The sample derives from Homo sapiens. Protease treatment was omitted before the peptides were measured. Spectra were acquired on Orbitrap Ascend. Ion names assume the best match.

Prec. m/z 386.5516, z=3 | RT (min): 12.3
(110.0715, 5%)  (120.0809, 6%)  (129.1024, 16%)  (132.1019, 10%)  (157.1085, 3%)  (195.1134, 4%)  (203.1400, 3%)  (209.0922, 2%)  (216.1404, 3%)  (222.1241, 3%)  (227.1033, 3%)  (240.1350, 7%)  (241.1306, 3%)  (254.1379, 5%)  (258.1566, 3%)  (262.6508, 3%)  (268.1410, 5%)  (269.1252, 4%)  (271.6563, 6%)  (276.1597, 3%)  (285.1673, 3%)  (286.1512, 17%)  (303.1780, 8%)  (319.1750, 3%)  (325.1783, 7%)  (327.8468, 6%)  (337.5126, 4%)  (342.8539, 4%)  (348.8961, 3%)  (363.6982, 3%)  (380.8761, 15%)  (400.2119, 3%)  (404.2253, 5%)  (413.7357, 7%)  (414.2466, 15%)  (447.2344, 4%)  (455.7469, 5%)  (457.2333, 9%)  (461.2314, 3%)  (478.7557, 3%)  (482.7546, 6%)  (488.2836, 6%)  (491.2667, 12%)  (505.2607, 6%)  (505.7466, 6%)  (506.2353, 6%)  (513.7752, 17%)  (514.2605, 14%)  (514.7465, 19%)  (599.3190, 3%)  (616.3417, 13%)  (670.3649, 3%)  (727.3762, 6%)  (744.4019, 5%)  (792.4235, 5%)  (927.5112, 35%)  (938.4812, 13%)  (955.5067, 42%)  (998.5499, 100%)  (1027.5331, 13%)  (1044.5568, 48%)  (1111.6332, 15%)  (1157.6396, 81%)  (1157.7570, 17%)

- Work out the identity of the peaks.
  132.10 is y1, 203.14 is y2, 488.28 is y4, 616.34 is y5, 744.40 is y6, 286.15 is b2, 414.25 is b3, 271.66 is b4++, 670.36 is b5, 413.74 is b6++, 955.51 is b7, 513.78 is b8++, 599.32 is y5-NH3, 727.38 is y6-NH3, 363.70 is y6-H2O++, 268.14 is b2-H2O, 269.13 is b2-NH3, 262.65 is b4-H2O++, 938.48 is b7-NH3, 505.26 is b8-NH3++, 258.16 is a2, 927.51 is a7, 380.88 is precursor-NH3+++, 1157.64 is precursor, 514.26 is int. EKQQ

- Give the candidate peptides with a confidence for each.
  REKQQREAL
Reliability: almost certain
Other contenders: none close

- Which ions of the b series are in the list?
  b2, b3, b4, b5, b6, b7 and b8.